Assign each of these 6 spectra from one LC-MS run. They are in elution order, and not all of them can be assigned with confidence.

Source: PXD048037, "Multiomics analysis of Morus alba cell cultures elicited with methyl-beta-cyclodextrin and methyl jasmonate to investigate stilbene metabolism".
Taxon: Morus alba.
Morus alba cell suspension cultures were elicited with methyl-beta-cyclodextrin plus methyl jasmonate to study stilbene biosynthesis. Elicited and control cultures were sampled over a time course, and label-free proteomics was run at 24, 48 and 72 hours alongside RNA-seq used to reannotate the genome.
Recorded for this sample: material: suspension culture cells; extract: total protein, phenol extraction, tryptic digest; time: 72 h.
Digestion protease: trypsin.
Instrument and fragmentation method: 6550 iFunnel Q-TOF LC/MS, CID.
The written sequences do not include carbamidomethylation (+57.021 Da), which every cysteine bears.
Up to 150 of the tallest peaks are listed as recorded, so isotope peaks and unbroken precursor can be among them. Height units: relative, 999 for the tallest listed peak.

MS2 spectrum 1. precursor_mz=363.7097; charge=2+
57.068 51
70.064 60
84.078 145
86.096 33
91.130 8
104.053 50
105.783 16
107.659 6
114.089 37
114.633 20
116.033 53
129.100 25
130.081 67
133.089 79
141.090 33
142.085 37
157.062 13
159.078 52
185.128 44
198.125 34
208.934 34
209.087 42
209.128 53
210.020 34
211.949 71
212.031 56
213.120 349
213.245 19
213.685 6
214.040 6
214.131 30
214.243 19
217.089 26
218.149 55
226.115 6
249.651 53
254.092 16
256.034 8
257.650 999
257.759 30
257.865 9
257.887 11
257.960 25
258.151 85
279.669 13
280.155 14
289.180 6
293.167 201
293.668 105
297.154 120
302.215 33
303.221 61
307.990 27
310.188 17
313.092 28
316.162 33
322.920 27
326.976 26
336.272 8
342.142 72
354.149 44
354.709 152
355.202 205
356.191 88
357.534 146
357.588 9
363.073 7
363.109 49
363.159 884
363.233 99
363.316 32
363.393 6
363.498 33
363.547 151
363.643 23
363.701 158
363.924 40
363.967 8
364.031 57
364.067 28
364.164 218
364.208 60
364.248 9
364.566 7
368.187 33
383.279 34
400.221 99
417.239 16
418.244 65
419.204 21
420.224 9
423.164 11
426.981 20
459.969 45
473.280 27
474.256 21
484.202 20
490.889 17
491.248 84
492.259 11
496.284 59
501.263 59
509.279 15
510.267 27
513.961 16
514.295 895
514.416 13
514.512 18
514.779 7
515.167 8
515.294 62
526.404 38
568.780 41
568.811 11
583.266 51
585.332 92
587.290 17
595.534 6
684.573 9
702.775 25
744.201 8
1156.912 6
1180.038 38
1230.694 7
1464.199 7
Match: no reliable match

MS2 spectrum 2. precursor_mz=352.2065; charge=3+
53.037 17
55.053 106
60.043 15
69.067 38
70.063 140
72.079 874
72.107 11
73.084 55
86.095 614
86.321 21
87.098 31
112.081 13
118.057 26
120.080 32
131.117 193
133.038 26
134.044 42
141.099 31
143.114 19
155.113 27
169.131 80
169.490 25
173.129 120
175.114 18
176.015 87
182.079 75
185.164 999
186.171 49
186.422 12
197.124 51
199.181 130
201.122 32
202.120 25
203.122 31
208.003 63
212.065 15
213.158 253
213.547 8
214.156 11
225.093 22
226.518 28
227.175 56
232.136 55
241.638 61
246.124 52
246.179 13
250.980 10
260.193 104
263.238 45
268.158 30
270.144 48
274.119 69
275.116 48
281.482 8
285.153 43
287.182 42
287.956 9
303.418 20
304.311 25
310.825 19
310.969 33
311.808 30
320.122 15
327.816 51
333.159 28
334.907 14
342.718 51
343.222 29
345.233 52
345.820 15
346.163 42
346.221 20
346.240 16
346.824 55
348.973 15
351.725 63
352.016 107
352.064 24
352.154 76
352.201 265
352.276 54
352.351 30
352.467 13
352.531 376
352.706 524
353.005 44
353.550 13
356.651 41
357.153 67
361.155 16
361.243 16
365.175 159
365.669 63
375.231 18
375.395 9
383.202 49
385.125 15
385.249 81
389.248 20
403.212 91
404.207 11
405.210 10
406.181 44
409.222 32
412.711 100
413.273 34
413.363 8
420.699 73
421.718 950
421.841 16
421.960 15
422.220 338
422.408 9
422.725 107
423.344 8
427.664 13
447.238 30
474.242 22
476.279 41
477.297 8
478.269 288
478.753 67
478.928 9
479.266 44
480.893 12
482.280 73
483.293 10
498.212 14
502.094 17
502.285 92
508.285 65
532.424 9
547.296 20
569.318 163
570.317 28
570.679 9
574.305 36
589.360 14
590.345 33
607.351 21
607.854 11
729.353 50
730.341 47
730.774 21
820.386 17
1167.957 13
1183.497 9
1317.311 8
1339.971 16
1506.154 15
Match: unassigned

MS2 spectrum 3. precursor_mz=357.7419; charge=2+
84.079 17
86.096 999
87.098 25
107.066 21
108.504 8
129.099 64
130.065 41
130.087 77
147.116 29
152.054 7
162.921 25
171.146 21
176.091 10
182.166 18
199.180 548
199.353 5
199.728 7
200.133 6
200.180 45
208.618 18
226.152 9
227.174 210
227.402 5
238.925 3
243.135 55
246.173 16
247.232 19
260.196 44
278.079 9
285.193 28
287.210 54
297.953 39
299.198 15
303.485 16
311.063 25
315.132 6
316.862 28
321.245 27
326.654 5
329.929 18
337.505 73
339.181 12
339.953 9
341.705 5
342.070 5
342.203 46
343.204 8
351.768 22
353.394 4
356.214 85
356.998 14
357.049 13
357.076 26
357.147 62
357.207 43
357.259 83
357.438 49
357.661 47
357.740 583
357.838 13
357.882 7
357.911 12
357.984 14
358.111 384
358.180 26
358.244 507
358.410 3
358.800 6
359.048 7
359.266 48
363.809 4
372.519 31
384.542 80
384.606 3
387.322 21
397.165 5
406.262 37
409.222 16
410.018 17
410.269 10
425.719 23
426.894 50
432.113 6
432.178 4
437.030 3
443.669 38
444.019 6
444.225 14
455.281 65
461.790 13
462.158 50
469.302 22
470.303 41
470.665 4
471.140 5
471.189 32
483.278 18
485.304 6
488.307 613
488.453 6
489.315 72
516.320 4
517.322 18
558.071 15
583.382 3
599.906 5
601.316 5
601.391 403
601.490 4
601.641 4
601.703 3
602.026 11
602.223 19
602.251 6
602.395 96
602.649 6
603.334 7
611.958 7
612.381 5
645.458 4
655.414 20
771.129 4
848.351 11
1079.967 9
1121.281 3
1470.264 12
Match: none found

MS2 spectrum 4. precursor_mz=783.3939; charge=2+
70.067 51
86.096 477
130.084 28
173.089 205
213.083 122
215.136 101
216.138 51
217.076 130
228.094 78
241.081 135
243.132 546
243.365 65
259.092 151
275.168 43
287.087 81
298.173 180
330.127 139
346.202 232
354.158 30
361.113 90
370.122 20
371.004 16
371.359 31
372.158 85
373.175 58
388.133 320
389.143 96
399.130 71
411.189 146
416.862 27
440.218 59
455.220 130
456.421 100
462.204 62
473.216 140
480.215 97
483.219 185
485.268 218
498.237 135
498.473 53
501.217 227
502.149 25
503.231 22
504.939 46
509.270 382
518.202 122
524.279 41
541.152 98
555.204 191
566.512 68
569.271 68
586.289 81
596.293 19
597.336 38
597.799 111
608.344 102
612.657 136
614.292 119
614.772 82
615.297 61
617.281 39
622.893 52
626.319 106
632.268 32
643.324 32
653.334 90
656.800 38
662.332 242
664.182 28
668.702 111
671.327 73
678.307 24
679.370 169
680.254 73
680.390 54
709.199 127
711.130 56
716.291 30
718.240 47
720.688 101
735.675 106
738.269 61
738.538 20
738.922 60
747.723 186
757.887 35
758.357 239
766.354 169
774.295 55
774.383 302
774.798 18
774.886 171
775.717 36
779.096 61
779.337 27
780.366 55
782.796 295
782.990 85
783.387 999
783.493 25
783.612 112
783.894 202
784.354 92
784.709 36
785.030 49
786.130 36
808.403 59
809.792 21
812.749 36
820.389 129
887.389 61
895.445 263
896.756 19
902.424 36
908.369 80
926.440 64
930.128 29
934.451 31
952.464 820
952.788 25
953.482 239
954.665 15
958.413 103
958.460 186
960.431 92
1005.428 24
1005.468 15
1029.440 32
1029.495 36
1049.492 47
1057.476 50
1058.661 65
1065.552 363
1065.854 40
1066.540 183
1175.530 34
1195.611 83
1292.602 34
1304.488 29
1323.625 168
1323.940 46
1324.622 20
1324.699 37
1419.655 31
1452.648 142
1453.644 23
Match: IEEELGSEAVYAGAK
Posterior probability: 0.99
Lower-ranked matches: n/a
Explained intensity: 47%
Fragment assignments: immonium L/I (86.096); y_1-NH3 (130.084); a_2 (215.136); b_2 (243.132); y_3 (275.168); y_4 (346.202); b_3-H2O (354.158); EEE-H2O internal (370.122); EEE internal (388.133); b_4 (501.217); y_5 (509.270); y_11-H2O++ (524.279); b_5-H2O (596.293); y_12++ (597.799); y_6 (608.344); b_5 (614.292); b_5 iso1 (615.297); a_6 (643.324); y_13++ (662.332); b_6 (671.327); y_7 (679.370); b_7 (758.357); prec-H2O++ (774.383); prec-H2O++ iso1 (774.886); prec++ (783.387); prec++ iso1 (783.894); y_8 (808.403); b_8 (887.389); y_9 (895.445); y_10-H2O (934.451); y_10 (952.464); b_9 (958.413); a_10 (1029.495); b_10 (1057.476); y_11 (1065.552); y_13 (1323.625); y_13 iso1 (1324.622); b_14 (1419.655); y_14 (1452.648); y_14 iso1 (1453.644)

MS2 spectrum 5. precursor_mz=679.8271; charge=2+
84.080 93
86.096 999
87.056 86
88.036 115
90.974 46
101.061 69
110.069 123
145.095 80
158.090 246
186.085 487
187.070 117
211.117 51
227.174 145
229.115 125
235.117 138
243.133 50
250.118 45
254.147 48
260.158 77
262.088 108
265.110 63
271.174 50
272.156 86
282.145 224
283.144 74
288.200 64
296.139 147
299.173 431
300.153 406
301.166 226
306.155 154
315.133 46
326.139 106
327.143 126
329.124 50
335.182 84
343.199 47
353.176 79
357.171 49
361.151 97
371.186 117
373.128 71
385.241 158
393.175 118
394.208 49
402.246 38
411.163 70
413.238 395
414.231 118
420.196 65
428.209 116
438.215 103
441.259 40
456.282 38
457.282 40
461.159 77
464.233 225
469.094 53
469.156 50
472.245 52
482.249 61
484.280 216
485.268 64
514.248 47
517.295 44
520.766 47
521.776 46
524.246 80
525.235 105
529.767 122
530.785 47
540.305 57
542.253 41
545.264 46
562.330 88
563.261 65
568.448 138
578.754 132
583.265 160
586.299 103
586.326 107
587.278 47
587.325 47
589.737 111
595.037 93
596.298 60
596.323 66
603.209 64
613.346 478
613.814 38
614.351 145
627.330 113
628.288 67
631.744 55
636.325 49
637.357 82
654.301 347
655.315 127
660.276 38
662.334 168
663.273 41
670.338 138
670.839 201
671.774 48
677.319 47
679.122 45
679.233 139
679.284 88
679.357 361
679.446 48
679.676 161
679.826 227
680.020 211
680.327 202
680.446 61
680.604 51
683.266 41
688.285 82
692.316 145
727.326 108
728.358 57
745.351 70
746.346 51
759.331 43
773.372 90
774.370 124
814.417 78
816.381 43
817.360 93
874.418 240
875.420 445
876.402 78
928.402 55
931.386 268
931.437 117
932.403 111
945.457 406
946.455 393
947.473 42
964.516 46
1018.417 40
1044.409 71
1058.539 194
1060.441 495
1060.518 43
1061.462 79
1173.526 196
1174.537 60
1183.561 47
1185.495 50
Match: none found

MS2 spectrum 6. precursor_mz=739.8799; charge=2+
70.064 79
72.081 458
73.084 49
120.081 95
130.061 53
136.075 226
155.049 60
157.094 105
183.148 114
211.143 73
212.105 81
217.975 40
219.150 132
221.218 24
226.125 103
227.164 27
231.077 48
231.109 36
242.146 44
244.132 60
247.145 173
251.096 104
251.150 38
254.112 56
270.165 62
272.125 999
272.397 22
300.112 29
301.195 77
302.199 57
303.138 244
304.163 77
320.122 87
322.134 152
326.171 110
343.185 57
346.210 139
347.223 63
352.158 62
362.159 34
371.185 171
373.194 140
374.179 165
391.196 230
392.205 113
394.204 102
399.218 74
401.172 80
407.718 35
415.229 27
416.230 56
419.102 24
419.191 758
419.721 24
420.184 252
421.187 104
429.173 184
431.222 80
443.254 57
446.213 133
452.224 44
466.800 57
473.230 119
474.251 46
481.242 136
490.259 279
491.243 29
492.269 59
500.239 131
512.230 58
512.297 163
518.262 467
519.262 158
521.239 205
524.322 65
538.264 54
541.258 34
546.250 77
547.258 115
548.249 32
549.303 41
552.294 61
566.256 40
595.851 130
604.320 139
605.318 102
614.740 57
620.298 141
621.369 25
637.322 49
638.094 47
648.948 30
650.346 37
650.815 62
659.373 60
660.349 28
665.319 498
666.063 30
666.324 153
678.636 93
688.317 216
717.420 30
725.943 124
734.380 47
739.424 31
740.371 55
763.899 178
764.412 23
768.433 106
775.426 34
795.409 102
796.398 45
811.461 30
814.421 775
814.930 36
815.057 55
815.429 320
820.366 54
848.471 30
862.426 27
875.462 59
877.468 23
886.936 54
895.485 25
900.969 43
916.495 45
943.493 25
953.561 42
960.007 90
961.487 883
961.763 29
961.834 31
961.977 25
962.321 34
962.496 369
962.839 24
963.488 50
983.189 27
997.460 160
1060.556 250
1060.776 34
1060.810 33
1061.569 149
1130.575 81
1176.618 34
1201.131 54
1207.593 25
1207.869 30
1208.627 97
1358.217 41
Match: no peptide assigned